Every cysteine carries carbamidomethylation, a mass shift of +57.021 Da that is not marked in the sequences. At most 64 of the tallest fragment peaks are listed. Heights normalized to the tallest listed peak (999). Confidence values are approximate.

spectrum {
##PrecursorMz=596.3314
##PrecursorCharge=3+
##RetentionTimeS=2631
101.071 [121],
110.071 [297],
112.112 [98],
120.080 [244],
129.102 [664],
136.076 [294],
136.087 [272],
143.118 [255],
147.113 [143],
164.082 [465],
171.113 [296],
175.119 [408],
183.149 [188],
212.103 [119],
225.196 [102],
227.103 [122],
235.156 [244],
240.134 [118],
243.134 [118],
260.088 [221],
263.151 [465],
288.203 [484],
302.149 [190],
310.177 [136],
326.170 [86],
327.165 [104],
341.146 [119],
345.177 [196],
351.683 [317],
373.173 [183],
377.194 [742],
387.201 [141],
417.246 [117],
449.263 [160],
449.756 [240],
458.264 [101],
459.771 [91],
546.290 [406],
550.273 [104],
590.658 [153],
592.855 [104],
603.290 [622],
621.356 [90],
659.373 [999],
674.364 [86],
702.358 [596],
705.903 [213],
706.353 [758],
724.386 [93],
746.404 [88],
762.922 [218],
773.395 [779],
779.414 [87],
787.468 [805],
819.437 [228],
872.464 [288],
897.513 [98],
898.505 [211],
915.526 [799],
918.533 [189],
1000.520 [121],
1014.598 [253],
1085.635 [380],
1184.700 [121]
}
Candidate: [+26.0157]-HVNPEVAVQKLEELR - 85% or another sequence or form - 15%
Theoretical neutral mass: 1785.9737 Da; Precursor mass error: -0.8 ppm; Intensity explained: 75%; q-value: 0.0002; Order taken from the database: P4-E5
Fragment matches:
101.07	immonium Q
110.07	immonium H
136.09	a1
143.12	internal VA-CO
164.08	b1
171.11	internal VA
175.12	y1
212.10	internal NP
227.10	internal PE
235.16	a2
243.13	internal LE
263.15	b2
288.20	y2
302.15	b5^2
326.17	internal PEV
341.15	internal NPE
351.68	b6^2
377.19	b3
387.20	b7^2
417.25	y3
449.26	y7-H2O^2
449.76	y7-NH3^2
458.26	y7^2
546.29	y4
590.66	precursor-NH3^3
592.86	y10^2
603.29	b5
621.36	b11^2
659.37	y5
674.36	a6
702.36	b6
705.90	y12^2
762.92	y13^2
773.40	b7
787.47	y6
872.46	b8
897.51	y7-H2O
898.51	y7-NH3
915.53	y7
1000.52	b9
1014.60	y8
1085.64	y9
1184.70	y10

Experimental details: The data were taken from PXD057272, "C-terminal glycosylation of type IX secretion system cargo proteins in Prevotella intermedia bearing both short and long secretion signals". The sample material stems from Prevotella intermedia ATCC 25611 = DSM 20706. Experimental condition: strain: ATCC 25611; medium: brain-heart infusion and tryptic soy broth with hemin, vitamin K and cysteine; time: 24 h growth. Protein digestion was performed with trypsin. The instrument in this experiment was Orbitrap Fusion Lumos.